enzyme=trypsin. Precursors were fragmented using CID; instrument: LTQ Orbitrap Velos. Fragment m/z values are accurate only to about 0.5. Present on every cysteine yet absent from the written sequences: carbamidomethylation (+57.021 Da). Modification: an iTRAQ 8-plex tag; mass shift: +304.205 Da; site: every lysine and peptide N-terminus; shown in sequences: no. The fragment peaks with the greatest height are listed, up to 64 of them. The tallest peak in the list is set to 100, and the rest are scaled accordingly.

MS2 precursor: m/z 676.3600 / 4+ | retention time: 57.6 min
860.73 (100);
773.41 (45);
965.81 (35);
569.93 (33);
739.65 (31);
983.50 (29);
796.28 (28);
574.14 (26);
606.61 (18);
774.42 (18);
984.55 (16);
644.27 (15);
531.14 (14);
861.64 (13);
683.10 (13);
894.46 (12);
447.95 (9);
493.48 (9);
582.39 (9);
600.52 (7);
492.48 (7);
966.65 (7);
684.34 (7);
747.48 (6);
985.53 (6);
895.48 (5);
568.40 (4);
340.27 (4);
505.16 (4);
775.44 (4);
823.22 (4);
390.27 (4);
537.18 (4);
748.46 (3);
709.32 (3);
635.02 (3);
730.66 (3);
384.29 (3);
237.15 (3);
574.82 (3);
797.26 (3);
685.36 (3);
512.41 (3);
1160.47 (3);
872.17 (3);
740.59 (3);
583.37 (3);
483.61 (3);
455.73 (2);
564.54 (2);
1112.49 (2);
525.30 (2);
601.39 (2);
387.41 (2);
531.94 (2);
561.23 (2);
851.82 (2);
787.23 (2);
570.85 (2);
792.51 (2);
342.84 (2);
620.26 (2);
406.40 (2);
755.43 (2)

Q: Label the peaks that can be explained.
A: {"237.15": "y2 +M(+15.99)A", "384.29": "y3 +F", "773.41": "y6 +PYE", "983.50": "y8 +PI", "1112.49": "y9 +E", "569.93": "b5++", "683.10": "b7++ +PE", "739.65": "b8++ +L", "796.28": "b9++ +L", "860.73": "b10++ +E", "965.81": "b12++ +PI", "774.42": "y6 isotope", "984.55": "y8 isotope"}

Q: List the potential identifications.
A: TNGKEPELLEPIPYEFM(+15.99)A
Posterior probability: 99%
Close rivals: -

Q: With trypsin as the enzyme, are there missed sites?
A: 1 left uncut: after K4.

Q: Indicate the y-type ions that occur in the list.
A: y2, y3, y6, y8 and y9.

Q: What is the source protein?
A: Large ribosomal subunit protein eL21 (Rpl21, P20280, Rattus norvegicus), residues 143 to 160; number of other genes with the same peptide: 3.

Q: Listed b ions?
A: b5, b7, b8, b9, b10 and b12.